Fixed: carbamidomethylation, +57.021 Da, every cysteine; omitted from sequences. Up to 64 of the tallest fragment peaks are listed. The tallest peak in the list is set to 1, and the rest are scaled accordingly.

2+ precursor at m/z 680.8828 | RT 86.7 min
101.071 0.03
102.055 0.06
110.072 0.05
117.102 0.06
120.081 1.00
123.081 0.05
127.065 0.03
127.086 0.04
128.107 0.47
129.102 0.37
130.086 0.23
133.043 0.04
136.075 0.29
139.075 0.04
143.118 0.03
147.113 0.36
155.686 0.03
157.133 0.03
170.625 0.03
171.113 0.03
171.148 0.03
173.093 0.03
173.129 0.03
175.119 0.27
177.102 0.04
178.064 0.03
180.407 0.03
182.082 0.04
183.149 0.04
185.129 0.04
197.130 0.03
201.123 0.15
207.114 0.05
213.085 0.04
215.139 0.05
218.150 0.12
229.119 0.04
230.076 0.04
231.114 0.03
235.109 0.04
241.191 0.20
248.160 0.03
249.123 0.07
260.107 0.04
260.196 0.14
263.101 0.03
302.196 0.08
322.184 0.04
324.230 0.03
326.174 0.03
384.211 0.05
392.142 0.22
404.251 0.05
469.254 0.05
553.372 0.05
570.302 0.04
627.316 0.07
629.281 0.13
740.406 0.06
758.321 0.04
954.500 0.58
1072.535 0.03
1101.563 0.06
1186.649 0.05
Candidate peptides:
  RDNIAGLVDFLK | near certain
PTMs: none
Theoretical neutral mass: 1359.7510 Da
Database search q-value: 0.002
Source protein: Photosystem II extrinsic protein V (psbV, A0T0C6)
Position in protein: 92-103
Neutral mass: 1359.751 Da
Order taken from the database: R1-A5, V8-D9
Interpreted peaks: 147.113: y1; 260.196: y2; 570.302: b5; 627.316: b6; 740.406: b7; 954.500: b9; 1101.563: b10; 129.102: y1-18; 130.086: y1-17; 1186.649: y11-18; 120.081: immonium F

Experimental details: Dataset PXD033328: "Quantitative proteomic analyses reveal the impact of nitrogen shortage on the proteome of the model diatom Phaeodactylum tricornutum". Organism: Phaeodactylum tricornutum. Conditions of this sample: strain: Pt1 CCMP2561; material: cells; time: 7 days. Protease: trypsin. How were the spectra acquired? On Q Exactive HF, using HCD.